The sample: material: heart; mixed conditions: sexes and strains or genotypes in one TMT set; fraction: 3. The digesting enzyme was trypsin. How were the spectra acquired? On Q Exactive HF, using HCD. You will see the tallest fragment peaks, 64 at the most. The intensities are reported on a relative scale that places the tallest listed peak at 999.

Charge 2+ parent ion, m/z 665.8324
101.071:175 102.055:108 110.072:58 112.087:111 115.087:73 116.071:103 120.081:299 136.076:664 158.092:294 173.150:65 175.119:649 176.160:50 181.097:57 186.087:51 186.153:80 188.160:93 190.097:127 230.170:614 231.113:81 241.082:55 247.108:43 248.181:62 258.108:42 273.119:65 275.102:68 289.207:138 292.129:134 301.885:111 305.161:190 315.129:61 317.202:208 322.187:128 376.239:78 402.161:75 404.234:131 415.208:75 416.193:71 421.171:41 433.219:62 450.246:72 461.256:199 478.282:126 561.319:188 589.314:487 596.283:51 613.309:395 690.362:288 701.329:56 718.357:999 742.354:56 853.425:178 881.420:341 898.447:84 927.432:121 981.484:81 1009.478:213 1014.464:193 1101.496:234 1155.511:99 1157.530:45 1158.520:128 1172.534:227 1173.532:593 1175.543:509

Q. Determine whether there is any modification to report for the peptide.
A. Yes - a TMT 6/10/11-plex tag on the N-terminus.

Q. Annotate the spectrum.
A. y1 +R (175.119); y2 +F (322.187); y3 +Q (450.246); y4 +Y (613.309); y5 +E (742.354); y7 +GQ (927.432); y8 +S (1014.464); b1 +[+229.1629]-S (317.202); b2 +S (404.234); b3 +G (461.256); b4 +Q (589.314); b5 +E (718.357); b6 +Y (881.420); b7 +Q (1009.478); y1-NH3 (158.092); y2-NH3 (305.161); y3-NH3 (433.219); y4-NH3 (596.283); b5-NH3 (701.329); a1 (289.207); a2 (376.239); a4 (561.319); a5 (690.362); a6 (853.425); a7 (981.484); int GQ (186.087); int QE (258.108); int SGQ (273.119); int YQ (292.129); int GQE (315.129); int SGQE (402.161); int QEY (421.171); imm Q (101.071); imm E (102.055); imm R-NH3 (112.087); imm F (120.081); imm Y (136.076); tag ion (230.170)

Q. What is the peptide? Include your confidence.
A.
#1 [+229.1629]-SSGQEYQFR (0.99)

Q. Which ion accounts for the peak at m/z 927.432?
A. For m/z 927.432, the assignment is y7: the last 7 residues (GQEYQFR), charge 1+.

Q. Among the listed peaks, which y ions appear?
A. y1, y2, y3, y4, y5, y7 and y8.

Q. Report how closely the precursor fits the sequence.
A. theoretical_mz=665.8331; error=-1.0 ppm.

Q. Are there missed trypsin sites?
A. No, none.